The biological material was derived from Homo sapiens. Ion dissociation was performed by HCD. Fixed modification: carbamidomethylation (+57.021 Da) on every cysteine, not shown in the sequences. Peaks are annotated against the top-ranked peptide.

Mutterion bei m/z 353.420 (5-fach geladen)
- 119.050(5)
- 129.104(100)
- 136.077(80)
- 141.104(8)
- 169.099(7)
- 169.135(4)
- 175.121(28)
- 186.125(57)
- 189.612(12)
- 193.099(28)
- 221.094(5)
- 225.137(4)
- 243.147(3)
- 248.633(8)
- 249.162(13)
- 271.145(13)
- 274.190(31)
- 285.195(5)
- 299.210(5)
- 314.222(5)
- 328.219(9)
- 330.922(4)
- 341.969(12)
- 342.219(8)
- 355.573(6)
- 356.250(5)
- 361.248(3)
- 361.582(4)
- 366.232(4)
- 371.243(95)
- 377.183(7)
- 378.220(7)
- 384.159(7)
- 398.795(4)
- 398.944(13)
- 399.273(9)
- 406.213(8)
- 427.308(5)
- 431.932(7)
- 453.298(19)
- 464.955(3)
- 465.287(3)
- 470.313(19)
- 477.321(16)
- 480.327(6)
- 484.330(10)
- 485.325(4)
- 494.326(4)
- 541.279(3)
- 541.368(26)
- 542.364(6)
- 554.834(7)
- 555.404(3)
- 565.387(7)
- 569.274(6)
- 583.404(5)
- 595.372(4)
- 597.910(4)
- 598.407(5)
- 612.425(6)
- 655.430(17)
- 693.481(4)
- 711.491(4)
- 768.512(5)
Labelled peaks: 175.121 y1; 274.190 y2; 371.243 y3; 470.313 y4; 598.407 y5; 655.430 y6; 328.219 y6++; 768.512 y7; 477.321 y9++; 541.368 y10++; 361.248 y10+++; 597.910 y11++; 398.944 y11+++; 453.298 y12+++; 186.125 b2; 243.147 b3; 406.213 b4; 569.274 b5; 554.834 b10++; 431.932 b12+++; 464.955 b13+++; 169.099 b2-NH3; 225.137 b3-H2O; 378.220 a4; 541.279 a5; 193.099 int GY-CO; 221.094 int GY; 285.195 int GKV; 299.210 int LKG; 314.222 int KGK; 384.159 int GYY; 427.308 int LKGK; 136.077 imm. Y; 361.582 y10+++ M+1; 465.287 b13+++ M+1
Putative peptide: GKGYYLKGKIGKVPVR
Probability: 0.90
Modified residues: none; Chemical formula: C83H139N23O19; Bonds covered: 13 of 15; Taxon: Homo sapiens; Precursor neutral mass: 1762.064 Da